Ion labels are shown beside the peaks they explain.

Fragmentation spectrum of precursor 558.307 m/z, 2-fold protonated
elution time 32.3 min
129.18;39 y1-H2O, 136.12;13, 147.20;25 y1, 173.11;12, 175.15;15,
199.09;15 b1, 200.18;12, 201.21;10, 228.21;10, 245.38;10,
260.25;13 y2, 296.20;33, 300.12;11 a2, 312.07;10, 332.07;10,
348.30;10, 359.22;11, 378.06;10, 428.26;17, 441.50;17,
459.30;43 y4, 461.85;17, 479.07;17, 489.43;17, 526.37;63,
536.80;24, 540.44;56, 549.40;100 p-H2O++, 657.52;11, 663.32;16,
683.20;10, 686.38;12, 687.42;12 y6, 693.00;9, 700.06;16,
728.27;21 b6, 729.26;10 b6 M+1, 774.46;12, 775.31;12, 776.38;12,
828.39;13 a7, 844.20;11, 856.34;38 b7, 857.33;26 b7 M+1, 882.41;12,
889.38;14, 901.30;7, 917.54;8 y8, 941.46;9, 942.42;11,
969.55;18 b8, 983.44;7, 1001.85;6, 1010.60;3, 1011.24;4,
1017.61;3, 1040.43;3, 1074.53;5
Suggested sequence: [+42.0106]-RETEVAQLK (65%)

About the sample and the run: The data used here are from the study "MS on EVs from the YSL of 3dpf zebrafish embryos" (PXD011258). Organism of origin: Danio rerio. Recorded for this sample: material: extracellular vesicles. Proteolytic enzyme: trypsin. Measured on LTQ Orbitrap (HCD). Expect fragment mass errors of up to 0.5 m/z.